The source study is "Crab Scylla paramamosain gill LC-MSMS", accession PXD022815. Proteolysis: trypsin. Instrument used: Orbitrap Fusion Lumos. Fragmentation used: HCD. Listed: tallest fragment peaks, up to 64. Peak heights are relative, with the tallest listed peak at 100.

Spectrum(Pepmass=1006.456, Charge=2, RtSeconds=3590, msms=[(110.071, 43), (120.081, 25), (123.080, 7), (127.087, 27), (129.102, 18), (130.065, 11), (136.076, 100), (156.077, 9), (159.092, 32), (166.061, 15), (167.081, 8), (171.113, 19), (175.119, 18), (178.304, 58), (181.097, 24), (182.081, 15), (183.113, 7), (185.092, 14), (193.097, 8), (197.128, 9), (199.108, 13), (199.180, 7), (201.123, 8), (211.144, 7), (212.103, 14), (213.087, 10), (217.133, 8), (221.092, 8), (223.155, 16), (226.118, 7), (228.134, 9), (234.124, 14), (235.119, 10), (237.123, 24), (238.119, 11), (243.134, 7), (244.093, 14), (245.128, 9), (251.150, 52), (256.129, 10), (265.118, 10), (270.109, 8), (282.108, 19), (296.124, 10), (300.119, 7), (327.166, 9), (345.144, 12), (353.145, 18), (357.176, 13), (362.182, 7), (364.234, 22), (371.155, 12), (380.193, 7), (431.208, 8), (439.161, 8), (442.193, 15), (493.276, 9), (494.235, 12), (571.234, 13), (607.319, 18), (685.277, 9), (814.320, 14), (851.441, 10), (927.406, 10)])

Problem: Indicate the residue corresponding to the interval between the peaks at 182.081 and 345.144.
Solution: That is a gap of 163.063, so it matches tyrosine (Y) (residue mass 163.063).

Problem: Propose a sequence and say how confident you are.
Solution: DPSAAEGGELILGGSDPTYY
How sure: 99%
Competing matches: none in contention

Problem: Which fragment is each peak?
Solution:
mz,ion
136.076,imm Y
182.081,y(1)
185.092,a(2)
213.087,b(2)
228.134,int(LGG)
238.119,int(PSA-18)
244.093,int(EGG)
256.129,int(PSA)
282.108,b(3)-18
300.119,b(3)
327.166,int(PSAA)
345.144,y(2)
353.145,b(4)-18
357.176,int(GGEL)
371.155,b(4)
442.193,b(5)
571.234,b(6)
685.277,b(8)
814.320,b(9)
927.406,b(10)

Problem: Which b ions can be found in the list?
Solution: b2, b3, b4, b5, b6, b8, b9 and b10.